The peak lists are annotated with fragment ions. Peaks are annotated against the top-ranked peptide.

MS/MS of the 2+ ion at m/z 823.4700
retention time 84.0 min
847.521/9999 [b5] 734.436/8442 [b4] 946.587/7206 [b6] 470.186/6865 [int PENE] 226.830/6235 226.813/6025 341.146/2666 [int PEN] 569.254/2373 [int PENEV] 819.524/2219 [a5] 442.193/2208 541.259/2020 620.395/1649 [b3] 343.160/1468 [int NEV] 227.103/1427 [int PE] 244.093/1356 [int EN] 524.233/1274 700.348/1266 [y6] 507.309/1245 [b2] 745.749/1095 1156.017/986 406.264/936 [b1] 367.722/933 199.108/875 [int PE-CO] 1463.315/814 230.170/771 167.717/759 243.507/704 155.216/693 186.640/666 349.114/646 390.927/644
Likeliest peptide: (+304.21)-TTINLVPENEVL
Confidence: high
Next best: -
Modifications: a TMTpro tag on the N-terminus; Calculated mass: 1644.9259 Da; Explained intensity: 65%; Backbone bonds with an ion: 6 of 11; Residues the ladder does not order: P7-L12

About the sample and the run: The sample was digested using trypsin. Which instrument? Orbitrap Fusion Lumos.